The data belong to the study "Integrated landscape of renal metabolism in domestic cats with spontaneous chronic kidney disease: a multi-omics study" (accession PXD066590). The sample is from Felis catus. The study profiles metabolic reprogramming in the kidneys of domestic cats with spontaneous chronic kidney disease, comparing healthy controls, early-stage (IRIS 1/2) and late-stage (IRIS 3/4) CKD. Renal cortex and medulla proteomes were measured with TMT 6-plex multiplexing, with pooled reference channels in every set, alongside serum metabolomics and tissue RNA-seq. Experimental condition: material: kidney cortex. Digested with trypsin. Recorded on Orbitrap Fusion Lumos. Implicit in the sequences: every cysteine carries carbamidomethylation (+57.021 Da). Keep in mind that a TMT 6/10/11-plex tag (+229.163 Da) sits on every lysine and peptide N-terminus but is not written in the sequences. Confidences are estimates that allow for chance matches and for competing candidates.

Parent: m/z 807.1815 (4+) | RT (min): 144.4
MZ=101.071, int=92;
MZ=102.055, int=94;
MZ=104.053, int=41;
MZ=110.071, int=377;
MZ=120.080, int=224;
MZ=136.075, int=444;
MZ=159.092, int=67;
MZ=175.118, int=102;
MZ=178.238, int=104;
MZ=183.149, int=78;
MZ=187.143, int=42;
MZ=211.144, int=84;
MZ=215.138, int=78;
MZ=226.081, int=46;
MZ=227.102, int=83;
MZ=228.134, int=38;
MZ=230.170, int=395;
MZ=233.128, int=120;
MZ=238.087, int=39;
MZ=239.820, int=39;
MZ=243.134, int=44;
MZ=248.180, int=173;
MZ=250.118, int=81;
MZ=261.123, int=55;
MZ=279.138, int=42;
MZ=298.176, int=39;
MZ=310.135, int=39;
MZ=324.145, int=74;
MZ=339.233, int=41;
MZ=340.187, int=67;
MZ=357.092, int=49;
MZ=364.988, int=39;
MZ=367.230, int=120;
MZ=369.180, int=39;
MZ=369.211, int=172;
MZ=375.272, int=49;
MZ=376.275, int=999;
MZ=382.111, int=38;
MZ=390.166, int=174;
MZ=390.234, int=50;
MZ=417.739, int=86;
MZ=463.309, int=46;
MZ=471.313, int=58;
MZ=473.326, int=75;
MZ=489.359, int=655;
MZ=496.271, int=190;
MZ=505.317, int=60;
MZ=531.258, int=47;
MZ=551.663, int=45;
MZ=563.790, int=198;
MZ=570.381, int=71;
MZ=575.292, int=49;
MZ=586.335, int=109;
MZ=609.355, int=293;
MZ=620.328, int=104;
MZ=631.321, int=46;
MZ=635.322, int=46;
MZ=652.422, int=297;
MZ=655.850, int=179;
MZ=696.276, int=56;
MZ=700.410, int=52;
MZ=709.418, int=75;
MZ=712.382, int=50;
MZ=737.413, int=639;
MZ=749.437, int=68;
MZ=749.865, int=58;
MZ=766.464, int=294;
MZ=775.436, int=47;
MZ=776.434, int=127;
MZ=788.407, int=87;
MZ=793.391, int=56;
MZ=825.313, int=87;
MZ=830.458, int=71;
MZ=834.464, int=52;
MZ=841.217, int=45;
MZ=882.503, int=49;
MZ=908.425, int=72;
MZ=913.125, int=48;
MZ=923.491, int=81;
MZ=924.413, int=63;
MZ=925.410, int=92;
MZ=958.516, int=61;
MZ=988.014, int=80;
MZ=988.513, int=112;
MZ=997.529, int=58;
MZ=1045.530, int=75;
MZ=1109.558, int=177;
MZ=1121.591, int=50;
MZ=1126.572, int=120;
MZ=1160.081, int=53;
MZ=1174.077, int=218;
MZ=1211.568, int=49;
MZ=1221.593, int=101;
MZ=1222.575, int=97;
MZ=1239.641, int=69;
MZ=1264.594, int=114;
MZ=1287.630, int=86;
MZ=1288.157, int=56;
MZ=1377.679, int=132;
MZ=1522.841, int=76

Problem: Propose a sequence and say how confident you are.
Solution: HEIQPYEIALVHWENEELNYIK
Confidence in the match: 99%

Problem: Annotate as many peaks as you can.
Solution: {"imm. Q": 101.071, "imm. E": 102.055, "imm. H": 110.071, "imm. Y": 136.075, "imm. W": 159.092, "internal-EI-CO": 215.138, "internal-LN": 228.134, "whole tag": 230.170, "internal-PY-CO": 233.128, "internal-EI": 243.134, "internal-PY": 261.123, "internal-HW": 324.145, "a1": 339.233, "b1": 367.230, "b4²⁺": 369.211, "y1": 376.275, "internal-PYE": 390.166, "b5²⁺": 417.739, "y2": 489.359, "b2": 496.271, "b7²⁺": 563.790, "b3": 609.355, "b8²⁺": 620.328, "y3": 652.422, "b9²⁺": 655.850, "a4": 709.418, "b10²⁺": 712.382, "b4": 737.413, "y4-NH3": 749.437, "y4": 766.464, "b12²⁺": 830.458, "b5": 834.464, "b20³⁺": 913.125, "b13²⁺": 923.491, "y13²⁺": 958.516, "b14²⁺": 988.014, "b14²⁺+i": 988.513, "b6": 997.529, "b16²⁺": 1109.558, "b7": 1126.572, "b17²⁺": 1174.077, "b8": 1239.641, "b19²⁺": 1287.630, "b11": 1522.841}

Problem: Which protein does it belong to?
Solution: DUF155 domain-containing protein (RMND1, A0ABI7Y338), residues 254 to 275.

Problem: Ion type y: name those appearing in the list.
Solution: y1, y2, y3, y4 and y13.

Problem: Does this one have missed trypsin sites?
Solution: Zero missed sites.